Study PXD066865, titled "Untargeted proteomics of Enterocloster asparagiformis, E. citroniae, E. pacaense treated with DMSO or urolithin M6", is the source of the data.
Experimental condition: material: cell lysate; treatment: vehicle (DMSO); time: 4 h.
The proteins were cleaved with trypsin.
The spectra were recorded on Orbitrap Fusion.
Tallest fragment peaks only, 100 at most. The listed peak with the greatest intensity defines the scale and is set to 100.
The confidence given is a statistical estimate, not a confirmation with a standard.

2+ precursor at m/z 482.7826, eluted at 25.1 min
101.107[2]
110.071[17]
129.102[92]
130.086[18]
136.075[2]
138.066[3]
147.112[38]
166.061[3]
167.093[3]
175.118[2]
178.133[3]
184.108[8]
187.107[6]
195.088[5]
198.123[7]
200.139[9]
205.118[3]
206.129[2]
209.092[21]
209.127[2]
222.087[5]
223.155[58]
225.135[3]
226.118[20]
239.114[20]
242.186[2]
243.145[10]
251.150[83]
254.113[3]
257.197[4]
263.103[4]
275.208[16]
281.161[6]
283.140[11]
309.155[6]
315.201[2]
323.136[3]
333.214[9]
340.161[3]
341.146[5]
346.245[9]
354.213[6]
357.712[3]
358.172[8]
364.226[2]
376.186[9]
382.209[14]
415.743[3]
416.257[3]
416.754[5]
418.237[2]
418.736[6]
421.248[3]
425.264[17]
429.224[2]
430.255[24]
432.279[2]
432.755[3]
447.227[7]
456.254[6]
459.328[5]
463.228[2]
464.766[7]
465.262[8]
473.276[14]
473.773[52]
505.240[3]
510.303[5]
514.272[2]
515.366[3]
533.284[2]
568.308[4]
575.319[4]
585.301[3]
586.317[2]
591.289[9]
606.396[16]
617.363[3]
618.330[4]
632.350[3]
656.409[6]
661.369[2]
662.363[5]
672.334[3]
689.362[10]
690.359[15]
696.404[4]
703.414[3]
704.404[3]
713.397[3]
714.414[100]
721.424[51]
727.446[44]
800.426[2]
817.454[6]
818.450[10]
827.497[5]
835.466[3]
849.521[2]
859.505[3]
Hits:
1. NKDFLAKK with an M+1 precursor (90%)
Elemental formula: C44H74N12O12 | Bonds covered: 7 of 7 | Order not fixed by the main ion series: none
Peaks accounted for:
- immonium K, 101.107
- y1-H2O, 129.102
- y1-NH3, 130.086
- y1, 147.112
- b2-H2O, 225.135
- b2-NH3, 226.118
- b2, 243.145
- y2-H2O, 257.197
- y2, 275.208
- b3-H2O, 340.161
- b3-NH3, 341.146
- y3, 346.245
- b3, 358.172
- internal-DFL, 376.186
- y7-H2O(2+), 416.257
- y7-NH3(2+), 416.754
- y7(2+), 425.264
- internal-DFLA, 447.227
- y4, 459.328
- parent-H2O(2+), 473.276
- parent-NH3(2+), 473.773
- b4, 505.240
- y5, 606.396
- b5, 618.330
- a6, 661.369
- b6-NH3, 672.334
- b6, 689.362
- b6 13C, 690.359
- y6-H2O, 703.414
- y6-NH3, 704.404
- y6, 721.424
- b7-NH3, 800.426
- b7, 817.454
- b7 13C, 818.450
- y7, 849.521